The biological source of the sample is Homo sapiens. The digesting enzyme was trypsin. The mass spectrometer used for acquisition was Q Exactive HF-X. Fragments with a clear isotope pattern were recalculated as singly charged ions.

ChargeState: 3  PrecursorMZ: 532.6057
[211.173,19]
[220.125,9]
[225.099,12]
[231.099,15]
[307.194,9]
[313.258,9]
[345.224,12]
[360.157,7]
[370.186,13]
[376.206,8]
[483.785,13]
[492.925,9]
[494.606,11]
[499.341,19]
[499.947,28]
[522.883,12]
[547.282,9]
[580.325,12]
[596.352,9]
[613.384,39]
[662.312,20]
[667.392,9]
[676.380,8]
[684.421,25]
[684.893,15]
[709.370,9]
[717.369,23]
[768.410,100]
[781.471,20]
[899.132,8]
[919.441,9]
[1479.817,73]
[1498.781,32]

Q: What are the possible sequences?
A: EAVR[Label:13C(6)]EGS[Phospho]PANWK[Label:2H(4)]R[Label:13C(6)] - confident, 99%

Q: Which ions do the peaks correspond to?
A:
m/z 313.258: y2+ +K[Label:2H(4)]R[Label:13C(6)]
m/z 499.341: y3+ +W
m/z 613.384: y4+ +N
m/z 307.194: y4++
m/z 684.421: y5+ +A
m/z 781.471: y6+ +P
m/z 596.352: y4-NH3+
m/z 667.392: y5-NH3+
m/z 684.893: y12-H3PO4++
m/z 717.369: b7-H3PO4+
m/z 499.947: precursor-H3PO4+++

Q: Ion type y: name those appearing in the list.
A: y2, y3, y4, y5 and y6.

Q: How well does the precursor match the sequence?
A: The error is -0.3 ppm relative to the theoretical m/z of 532.6059.

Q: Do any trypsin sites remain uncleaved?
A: Missed cleavages: none.